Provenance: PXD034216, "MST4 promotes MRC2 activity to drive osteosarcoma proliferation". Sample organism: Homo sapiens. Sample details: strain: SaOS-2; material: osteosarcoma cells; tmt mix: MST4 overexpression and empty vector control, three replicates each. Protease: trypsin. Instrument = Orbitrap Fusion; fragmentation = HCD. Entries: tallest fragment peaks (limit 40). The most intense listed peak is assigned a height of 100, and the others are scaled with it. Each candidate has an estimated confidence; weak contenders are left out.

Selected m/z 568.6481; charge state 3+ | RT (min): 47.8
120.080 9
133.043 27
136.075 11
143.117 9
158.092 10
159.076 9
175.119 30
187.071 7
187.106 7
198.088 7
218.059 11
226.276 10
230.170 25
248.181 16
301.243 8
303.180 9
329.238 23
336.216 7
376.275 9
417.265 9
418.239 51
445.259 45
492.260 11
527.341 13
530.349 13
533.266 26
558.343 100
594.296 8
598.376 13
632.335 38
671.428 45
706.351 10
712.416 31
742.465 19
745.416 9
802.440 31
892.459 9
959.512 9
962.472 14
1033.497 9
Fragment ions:
  175.119 y1
  418.239 y4
  533.266 y5
  632.335 y6
  745.416 y7
  802.440 y8
  962.472 y9
  445.259 b3
  558.343 b4
  671.428 b5
  742.465 b6
  959.512 b8
  158.092 y1-NH3
  417.265 a3
  530.349 a4
  218.059 internal C[+57.0215]G
  133.043 imm. C(cam)
  230.170 whole tag
Best match: [+229.1629]-SGALLAC[+57.0215]GIVN[+0.9840]SGVR [confident, 99%]
Modifications: a TMT 6/10/11-plex tag on the N-terminus, carbamidomethylation on C7 and deamidation on N11 | Calculated monoisotopic mass: 1702.9239 Da | Matched intensity: 68% | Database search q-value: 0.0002 | Source protein: 26S proteasome non-ATPase regulatory subunit 2 (PSMD2, Q13200)